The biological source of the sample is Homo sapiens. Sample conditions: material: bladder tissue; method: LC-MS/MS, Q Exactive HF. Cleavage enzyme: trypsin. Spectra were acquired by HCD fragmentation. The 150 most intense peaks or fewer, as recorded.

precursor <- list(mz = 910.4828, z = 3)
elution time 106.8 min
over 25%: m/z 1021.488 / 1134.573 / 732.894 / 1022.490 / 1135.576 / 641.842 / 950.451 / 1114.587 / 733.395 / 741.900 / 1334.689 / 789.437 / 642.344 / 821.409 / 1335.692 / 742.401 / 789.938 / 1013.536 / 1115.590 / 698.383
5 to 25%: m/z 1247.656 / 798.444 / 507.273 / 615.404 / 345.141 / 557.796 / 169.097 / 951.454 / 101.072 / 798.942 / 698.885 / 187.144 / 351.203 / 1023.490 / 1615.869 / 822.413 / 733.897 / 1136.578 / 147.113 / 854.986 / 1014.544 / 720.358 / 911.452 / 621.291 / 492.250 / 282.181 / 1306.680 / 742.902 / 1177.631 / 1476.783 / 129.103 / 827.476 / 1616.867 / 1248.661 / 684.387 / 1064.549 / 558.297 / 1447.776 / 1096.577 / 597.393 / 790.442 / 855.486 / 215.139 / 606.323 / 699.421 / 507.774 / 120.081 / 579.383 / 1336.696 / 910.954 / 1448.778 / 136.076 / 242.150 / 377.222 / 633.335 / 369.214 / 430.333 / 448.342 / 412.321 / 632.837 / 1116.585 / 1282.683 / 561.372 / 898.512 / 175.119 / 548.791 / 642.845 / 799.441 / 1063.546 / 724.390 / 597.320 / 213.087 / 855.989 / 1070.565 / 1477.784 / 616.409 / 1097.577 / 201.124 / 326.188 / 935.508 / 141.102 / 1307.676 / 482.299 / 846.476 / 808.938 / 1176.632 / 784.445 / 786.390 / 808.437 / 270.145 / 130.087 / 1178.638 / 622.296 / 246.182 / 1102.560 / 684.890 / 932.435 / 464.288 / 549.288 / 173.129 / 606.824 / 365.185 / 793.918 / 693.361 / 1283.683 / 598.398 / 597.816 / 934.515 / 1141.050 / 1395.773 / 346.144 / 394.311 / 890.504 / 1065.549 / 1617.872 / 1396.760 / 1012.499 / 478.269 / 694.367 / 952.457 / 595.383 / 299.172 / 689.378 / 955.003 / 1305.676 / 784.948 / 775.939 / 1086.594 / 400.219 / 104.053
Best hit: RKAETIQADTPALSLIAETVEDMVK (0.99)
Modified residues: none; Error: -1.9 ppm; Share of listed intensity explained: 79%; Bonds covered: 19 of 24
Fragment annotation: 101.072: immonium Q; 104.053: immonium M; 129.103: y1-18; 130.087: y1-17; 141.102: int(PA-28); 147.113: y1; 169.097: int(PA); 173.129: int(LS-28); 187.144: int(TI-28); 201.124: int(LS); 215.139: int(TI); 242.150: int(IQ); 246.182: y2; 270.145: int(TPA); 282.181: int(PAL); 346.144: int(DMV); 369.214: int(PALS); 377.222: y3; 482.299: int(PALSL); 492.250: y4; 507.273: b9^2; 507.774: b9^2 isotope; 548.791: b10-18^2; 549.288: b10-18^2 isotope; 557.796: b10^2; 558.297: b10^2 isotope; 595.383: int(PALSLI); 597.320: b11-18^2; 606.323: b11^2; 606.824: b11^2 isotope; 621.291: y5; 622.296: y5 isotope; 632.837: b12-18^2; 633.335: b12-18^2 isotope; 641.842: b12^2; 642.344: b12^2 isotope; 642.845: b12^2 2nd isotope; 689.378: b13-18^2; 698.383: b13^2; 698.885: b13^2 isotope; 699.421: b6; 720.358: y6; 724.390: y13^2; 732.894: b14-18^2; 733.395: b14-18^2 isotope; 733.897: b14-18^2 2nd isotope; 741.900: b14^2; 742.401: b14^2 isotope; 742.902: b14^2 2nd isotope; 789.437: b15-18^2; 789.938: b15-18^2 isotope; 790.442: b15-18^2 2nd isotope; 798.444: b15^2; 798.942: b15^2 isotope; 799.441: b15^2 2nd isotope; 808.437: y15^2; 808.938: y15^2 isotope; 821.409: y7; 822.413: y7 isotope; 827.476: b7; 846.476: b16-17^2; 854.986: b16^2; 855.486: b16^2 isotope; 855.989: b16^2 2nd isotope; 890.504: b17^2; 898.512: b8; 932.435: y8-18; 950.451: y8; 951.454: y8 isotope; 952.457: y8 2nd isotope; 1013.536: b9; 1014.544: b9 isotope; 1021.488: y9; 1022.490: y9 isotope; 1023.490: y9 2nd isotope; 1086.594: a10; 1096.577: b10-18; 1097.577: b10-18 isotope; 1114.587: b10; 1115.590: b10 isotope; 1116.585: b10 2nd isotope; 1134.573: y10; 1135.576: y10 isotope; 1136.578: y10 2nd isotope; 1247.656: y11; 1248.661: y11 isotope; 1282.683: b12; 1283.683: b12 isotope; 1334.689: y12; 1335.692: y12 isotope; 1336.696: y12 2nd isotope; 1395.773: b13; 1447.776: y13; 1448.778: y13 isotope; 1615.869: y15; 1616.867: y15 isotope; 1617.872: y15 2nd isotope